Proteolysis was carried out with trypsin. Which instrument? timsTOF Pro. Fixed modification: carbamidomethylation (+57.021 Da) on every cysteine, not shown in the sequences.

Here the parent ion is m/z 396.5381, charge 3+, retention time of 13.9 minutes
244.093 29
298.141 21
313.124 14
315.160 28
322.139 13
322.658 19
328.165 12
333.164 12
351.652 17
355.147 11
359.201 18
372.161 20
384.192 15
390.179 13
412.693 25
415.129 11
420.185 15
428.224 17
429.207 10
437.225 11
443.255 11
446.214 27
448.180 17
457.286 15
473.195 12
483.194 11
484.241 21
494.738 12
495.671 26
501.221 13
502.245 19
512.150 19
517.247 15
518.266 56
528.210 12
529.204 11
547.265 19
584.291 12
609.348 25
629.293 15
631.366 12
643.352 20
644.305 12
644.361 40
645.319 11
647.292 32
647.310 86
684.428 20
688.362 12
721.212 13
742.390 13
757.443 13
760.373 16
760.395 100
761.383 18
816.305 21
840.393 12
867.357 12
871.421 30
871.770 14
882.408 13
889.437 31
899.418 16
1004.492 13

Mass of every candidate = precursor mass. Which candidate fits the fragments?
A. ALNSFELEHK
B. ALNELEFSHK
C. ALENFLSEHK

The answer is B. Series b and y, matched ions: 2 for A, 5 for B and 3 for C.

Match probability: 0.99
Fragment ions:
y4	518.266
y5	647.310
y6	760.395
y7	889.437
y8++	502.245
y5-H2O	629.293
y5-H2O++	315.160
y6-H2O	742.390
y7-H2O	871.421